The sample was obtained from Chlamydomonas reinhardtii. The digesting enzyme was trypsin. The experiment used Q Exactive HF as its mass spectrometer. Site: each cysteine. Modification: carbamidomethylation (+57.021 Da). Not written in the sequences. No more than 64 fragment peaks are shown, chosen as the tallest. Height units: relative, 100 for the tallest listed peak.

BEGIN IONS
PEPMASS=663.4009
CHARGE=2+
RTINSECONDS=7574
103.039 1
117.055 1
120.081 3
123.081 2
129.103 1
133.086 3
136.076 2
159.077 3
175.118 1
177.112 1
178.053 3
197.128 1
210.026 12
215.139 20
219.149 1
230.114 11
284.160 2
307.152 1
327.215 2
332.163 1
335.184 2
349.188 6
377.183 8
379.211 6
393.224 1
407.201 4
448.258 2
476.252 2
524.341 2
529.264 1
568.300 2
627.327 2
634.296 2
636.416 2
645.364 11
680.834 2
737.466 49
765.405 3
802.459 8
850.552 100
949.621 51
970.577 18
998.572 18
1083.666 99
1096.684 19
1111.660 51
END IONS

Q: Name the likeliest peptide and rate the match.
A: TGAFVLGRPVLPV (very high, 99%)

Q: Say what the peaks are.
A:
- 120.081: imm(F)
- 159.077: b2
- 197.128: y2-H2O
- 215.139: y2
- 230.114: b3
- 327.215: int LGR
- 349.188: a4
- 377.183: b4
- 393.224: b8-NH3^2+
- 448.258: a5
- 476.252: b5
- 524.341: y5
- 737.466: y7
- 802.459: b8
- 850.552: y8
- 949.621: y9
- 998.572: b10
- 1083.666: a11
- 1096.684: y10
- 1111.660: b11

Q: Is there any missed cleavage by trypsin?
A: No missed sites.

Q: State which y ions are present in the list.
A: y2, y5, y7, y8, y9 and y10.

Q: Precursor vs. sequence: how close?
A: With a calculated m/z of 663.4006, the error comes to +0.4 ppm.